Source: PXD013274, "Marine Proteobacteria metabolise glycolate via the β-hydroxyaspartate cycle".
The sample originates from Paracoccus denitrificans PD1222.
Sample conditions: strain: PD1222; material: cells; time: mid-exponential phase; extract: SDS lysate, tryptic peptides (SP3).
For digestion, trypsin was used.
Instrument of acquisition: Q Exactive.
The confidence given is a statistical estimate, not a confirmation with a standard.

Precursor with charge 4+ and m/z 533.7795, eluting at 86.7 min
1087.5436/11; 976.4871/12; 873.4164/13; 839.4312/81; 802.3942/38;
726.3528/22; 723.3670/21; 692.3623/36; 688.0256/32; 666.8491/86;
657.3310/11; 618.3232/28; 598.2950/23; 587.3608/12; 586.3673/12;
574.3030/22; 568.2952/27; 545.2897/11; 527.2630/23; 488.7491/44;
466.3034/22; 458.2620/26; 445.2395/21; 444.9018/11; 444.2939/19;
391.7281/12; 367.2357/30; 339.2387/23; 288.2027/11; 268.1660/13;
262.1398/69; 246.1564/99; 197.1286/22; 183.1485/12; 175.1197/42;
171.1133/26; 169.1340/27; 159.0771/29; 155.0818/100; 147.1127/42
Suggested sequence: ASARPDQFIGIHFFSPVDK (prob. 99%)
Molecular formula: C99H146N26O27 | Calculated monoisotopic mass: 2131.0851 Da | Matched intensity: 33% | Precursor neutral mass: 2131.089 Da | Order taken from the database: A1-S2, A3-D6, I9-I11, P16-V17
Peak annotations:
- y1, 147.1127
- y2, 262.1398
- y4, 458.2620
- y5, 545.2897
- y6, 692.3623
- y7, 839.4312
- y8, 976.4871
- y8^2, 488.7491
- b2, 159.0771
- b6, 598.2950
- b7, 726.3528
- b8, 873.4164